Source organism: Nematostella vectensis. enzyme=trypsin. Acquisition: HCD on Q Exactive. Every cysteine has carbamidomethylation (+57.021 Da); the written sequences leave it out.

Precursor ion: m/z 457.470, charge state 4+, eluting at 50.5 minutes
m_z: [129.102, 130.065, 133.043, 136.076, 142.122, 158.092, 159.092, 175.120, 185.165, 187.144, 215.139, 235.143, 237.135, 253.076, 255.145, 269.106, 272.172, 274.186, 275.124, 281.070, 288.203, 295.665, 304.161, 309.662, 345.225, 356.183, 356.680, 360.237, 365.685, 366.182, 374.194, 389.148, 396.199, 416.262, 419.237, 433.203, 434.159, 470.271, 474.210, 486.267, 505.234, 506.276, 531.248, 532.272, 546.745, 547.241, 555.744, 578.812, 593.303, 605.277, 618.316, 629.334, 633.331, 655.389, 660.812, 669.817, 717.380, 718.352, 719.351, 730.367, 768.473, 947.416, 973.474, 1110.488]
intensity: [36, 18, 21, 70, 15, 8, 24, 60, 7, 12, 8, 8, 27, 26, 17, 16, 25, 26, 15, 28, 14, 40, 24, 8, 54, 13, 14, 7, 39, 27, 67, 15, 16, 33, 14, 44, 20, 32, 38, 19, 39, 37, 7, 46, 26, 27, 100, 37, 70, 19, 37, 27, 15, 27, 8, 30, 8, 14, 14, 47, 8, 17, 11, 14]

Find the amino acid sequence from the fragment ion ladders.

The 4+ precursor at m/z 457.470 corresponds to a neutral mass of 1825.851 Da.

y series read C-terminus first; origin at water plus a proton (19.018):
y1 175.120: +156.102 = R
y2 272.172: +97.052 = P
y3 419.237: +147.065 = F
y4 506.276: +87.039 = S
y5 593.303: +87.027 = S
y6 730.367: +137.064 = H
y8 947.416: +217.049 = a gap that fits C(+57.02) + G (order open)
y9 1110.488: +163.072 = Y
The whole peptide (MH+) lies 716.37 above the last y ion, matching residues not identified by this step

b fragments, read from the N-terminus, starting with one proton (1.007):
b2 237.135: +236.128 = a gap that fits H + V (order open)
b3 374.194: +137.059 = H
b4 505.234: +131.040 = M
b5 618.316: +113.082 = L/I
b6 717.380: +99.064 = V

The steps fix [gap 236.128]HMLVY[gap 217.049]HSSFPR, where a mass stands for residues that they leave open. L stands for leucine or isoleucine, which have the same mass.

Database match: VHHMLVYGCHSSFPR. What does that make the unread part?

VH weighs 236.127, for the gap of 236.128.
GC(+57.02) weighs 217.052, for the gap of 217.049.
Peptide mass: 1825.850 Da (calculated).

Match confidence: 99%
Fragment annotation: 555.74: y9^2; 136.08: immonium Y; 593.30: y5; 374.19: b3; 175.12: y1; 730.37: y6; 365.69: y6^2; 505.23: b4; 474.21: y8^2; 506.28: y4; 618.32: b5; 237.14: b2; 272.17: y2; 133.04: immonium C(cam); 605.28: y10^2; 947.42: y8; 255.15: y2-17; 269.11: internal-HM; 275.12: internal-HH; 1110.49: y9; 356.68: y6-18^2; 419.24: y3; 356.18: b3-18; 158.09: y1-17; 717.38: b6; 309.66: b5^2